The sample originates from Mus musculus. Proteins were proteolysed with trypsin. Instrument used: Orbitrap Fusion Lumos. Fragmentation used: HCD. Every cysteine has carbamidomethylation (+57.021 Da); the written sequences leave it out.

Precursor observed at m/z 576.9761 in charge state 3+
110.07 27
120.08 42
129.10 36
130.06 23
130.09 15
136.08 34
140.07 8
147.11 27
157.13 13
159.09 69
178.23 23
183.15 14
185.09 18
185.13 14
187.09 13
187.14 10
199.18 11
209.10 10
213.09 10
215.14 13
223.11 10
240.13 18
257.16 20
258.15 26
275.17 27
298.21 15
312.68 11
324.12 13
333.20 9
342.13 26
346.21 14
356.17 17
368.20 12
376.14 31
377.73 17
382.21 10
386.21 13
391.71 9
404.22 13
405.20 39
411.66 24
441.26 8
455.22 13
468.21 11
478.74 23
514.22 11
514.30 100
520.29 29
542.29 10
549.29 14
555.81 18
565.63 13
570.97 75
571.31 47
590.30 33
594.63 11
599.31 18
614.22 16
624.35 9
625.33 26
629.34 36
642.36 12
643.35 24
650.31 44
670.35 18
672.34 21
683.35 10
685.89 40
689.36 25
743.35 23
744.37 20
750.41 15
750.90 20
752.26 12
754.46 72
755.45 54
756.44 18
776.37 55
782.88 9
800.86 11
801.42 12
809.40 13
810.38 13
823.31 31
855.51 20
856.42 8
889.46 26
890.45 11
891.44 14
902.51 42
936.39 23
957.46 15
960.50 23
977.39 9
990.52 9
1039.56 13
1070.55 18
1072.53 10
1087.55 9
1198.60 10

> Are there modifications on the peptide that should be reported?
No, nothing to report.

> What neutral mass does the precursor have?
A neutral mass of 1727.906 Da follows from (m/z − 1.00728) × 3.

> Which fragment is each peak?
mz,ion
147.11,y1
275.17,y2
346.21,y3
514.30,y5
642.36,y6
755.45,y7
902.51,y8
520.29,y9++
555.81,y10++
629.34,y11++
685.89,y12++
750.41,y13++
129.10,y1-H2O
130.09,y1-NH3
257.16,y2-H2O
258.15,y2-NH3
625.33,y6-NH3
213.09,b2-NH3
342.13,b3-NH3
455.22,b4-NH3
672.34,b6-H2O
809.40,b7-H2O
810.38,b7-NH3
405.20,b7-H2O++
957.46,b8-NH3
478.74,b8-H2O++
1198.60,b10-NH3
599.31,b10-H2O++
683.35,b12-H2O++
570.97,precursor-H2O+++
209.10,AH internal
240.13,PAA internal
356.17,FAH internal
368.20,QPAA internal
110.07,imm H
120.08,imm F

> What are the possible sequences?
QTELFAHFIQPAAQK, 0.99

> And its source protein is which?
SWI/SNF-related matrix-associated actin-dependent regulator of chromatin subfamily A member 5 (Smarca5, Q91ZW3), residues 97 to 111.